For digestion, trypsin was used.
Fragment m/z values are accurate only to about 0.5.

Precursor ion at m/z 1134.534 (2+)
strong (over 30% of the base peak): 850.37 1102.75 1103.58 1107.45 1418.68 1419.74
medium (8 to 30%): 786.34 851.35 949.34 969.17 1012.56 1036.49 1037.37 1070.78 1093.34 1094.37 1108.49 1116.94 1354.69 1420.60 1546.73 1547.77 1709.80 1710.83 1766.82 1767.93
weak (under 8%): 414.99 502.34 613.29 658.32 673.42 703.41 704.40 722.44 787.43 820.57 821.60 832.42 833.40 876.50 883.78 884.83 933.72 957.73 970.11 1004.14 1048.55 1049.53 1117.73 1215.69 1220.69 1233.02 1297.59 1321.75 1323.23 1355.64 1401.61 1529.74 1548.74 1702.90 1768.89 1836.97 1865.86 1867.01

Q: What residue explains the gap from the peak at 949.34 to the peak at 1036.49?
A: The spacing comes out at 87.15. That corresponds to serine (S), residue mass 87.03.

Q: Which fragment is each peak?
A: [(673.42, "y6"), (820.57, "y7"), (949.34, "y8"), (1036.49, "y9"), (1107.45, "y10"), (1220.69, "y11"), (1321.75, "y12"), (1418.68, "y13"), (1546.73, "y14"), (1709.80, "y15"), (1766.82, "y16"), (1865.86, "y17"), (969.17, "y18++"), (1012.56, "y19++"), (502.34, "b5"), (722.44, "b7"), (850.37, "b8"), (1048.55, "b10"), (1836.97, "b18"), (1401.61, "y13-NH3"), (1529.74, "y14-NH3"), (704.40, "b7-H2O"), (832.42, "b8-H2O"), (833.40, "b8-NH3"), (1215.69, "b12-NH3"), (821.60, "y7 isotope"), (851.35, "b8 isotope"), (1037.37, "y9 isotope"), (1108.49, "y10 isotope"), (1419.74, "y13 isotope"), (1547.77, "y14 isotope"), (1710.83, "y15 isotope"), (1767.93, "y16 isotope"), (1867.01, "y17 isotope")]

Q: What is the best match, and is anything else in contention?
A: M(ox)PSAVGYQPTLASEM(ox)GALQER (prob. 99%)

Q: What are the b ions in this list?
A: b5, b7, b8, b10 and b18.